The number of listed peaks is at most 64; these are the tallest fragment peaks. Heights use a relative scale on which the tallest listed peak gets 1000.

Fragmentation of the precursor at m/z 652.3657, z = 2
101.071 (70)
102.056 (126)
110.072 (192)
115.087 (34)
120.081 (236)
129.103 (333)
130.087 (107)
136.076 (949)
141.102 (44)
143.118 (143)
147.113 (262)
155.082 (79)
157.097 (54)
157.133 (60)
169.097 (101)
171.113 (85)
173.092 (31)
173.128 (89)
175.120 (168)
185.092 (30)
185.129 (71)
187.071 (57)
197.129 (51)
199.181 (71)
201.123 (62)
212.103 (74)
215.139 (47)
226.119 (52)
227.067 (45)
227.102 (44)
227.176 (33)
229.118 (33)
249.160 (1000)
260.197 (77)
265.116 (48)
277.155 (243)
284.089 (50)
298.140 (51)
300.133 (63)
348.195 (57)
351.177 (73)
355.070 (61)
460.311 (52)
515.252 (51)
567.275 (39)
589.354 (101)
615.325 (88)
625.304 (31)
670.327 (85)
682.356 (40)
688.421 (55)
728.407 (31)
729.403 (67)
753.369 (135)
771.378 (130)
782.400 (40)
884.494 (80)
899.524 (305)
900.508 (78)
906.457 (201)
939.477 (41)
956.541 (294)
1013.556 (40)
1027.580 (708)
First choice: YIAGPNVELSLK - confident
Elemental formula: C60H98N14O18
Cleavages seen: 8 of 11
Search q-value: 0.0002
Organism: Trypanosoma brucei
Precursor neutral mass: 1302.717 Da
Annotated peaks:
101.071 (70) ?
102.056 (126) imm(E)
110.072 (192) ?
115.087 (34) ?
120.081 (236) ?
129.103 (333) y(1)-18
130.087 (107) y(1)-17
136.076 (949) imm(Y)
141.102 (44) ?
143.118 (143) ?
147.113 (262) y(1)
155.082 (79) internal GP
157.097 (54) ?
157.133 (60) internal IA-28
169.097 (101) ?
171.113 (85) ?
173.092 (31) ?
173.128 (89) internal LS-28
175.120 (168) ?
185.092 (30) ?
185.129 (71) internal IA
187.071 (57) ?
197.129 (51) ?
199.181 (71) ?
201.123 (62) internal LS
212.103 (74) internal PN
215.139 (47) ?
226.119 (52) internal AGP
227.067 (45) ?
227.102 (44) ?
227.176 (33) ?
229.118 (33) internal VE
249.160 (1000) a(2)
260.197 (77) y(2)
265.116 (48) ?
277.155 (243) b(2)
284.089 (50) ?
298.140 (51) ?
300.133 (63) ?
348.195 (57) b(3)
351.177 (73) ?
355.070 (61) ?
460.311 (52) y(4)
515.252 (51) ?
567.275 (39) ?
589.354 (101) y(5)
615.325 (88) ?
625.304 (31) ?
670.327 (85) ?
682.356 (40) ?
688.421 (55) y(6)
728.407 (31) ?
729.403 (67) ?
753.369 (135) ?
771.378 (130) ?
782.400 (40) ?
884.494 (80) ?
899.524 (305) y(8)
900.508 (78) ?
906.457 (201) ?
939.477 (41) ?
956.541 (294) y(9)
1013.556 (40) ?
1027.580 (708) y(10)

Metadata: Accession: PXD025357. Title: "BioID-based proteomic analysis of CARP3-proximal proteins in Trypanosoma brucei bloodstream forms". The sample was prepared from Trypanosoma brucei. Proteolysis was carried out with trypsin. Instrument for these spectra: Q Exactive. These are deconvoluted peaks, so an ion of higher charge, the precursor included, can appear at its 1+ m/z.